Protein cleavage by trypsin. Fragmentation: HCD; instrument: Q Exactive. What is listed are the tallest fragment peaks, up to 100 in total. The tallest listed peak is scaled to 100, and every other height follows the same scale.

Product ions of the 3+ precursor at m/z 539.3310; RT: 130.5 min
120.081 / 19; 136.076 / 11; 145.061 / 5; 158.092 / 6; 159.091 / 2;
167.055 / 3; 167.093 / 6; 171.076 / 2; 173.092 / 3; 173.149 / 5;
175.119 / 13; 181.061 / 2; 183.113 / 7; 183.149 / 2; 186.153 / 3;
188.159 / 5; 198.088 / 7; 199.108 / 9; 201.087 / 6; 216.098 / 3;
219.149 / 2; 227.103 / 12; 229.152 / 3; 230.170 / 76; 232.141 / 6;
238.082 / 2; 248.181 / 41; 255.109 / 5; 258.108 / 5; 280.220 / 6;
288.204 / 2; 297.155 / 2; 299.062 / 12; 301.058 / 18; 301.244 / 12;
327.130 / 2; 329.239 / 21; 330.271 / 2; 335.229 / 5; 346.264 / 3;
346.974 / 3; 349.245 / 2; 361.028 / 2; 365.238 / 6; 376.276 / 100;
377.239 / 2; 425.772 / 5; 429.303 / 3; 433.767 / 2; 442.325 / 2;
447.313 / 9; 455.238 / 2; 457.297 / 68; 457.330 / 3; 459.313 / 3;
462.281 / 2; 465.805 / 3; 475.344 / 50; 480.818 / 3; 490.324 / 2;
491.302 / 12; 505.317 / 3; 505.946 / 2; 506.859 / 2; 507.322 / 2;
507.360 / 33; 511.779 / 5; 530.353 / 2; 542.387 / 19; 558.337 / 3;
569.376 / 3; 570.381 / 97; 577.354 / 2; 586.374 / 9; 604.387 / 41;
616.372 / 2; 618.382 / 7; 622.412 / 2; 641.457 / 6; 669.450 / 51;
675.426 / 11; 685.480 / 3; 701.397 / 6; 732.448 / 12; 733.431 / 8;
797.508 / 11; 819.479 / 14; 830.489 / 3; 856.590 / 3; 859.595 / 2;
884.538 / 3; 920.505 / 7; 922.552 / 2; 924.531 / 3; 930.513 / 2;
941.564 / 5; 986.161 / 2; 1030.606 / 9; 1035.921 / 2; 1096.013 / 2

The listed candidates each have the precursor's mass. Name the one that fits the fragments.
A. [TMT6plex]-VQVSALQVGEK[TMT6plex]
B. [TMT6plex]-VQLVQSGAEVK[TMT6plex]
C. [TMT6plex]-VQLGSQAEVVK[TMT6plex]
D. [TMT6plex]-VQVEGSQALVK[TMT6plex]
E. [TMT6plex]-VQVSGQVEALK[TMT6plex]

B = [TMT6plex]-VQLVQSGAEVK[TMT6plex].

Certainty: confident, 99%
Annotation:
int. SG 145.061
int. AE-CO 173.092
int. QS-H2O 198.088
int. AE 201.087
int. QS 216.098
whole tag 230.170
int. GAE 258.108
a(1) 301.244
b(1) 329.239
y(1) 376.276
a(2) 429.303
b(2) 457.297
y(2) 475.344
a(3) 542.387
b(3) 570.381
y(3)-H2O 586.374
y(3) 604.387
a(4) 641.457
b(4) 669.450
y(4) 675.426
y(5) 732.448
b(5) 797.508
y(6) 819.479
b(6) 884.538
b(7)-NH3 924.531
y(7)-NH3 930.513
b(7) 941.564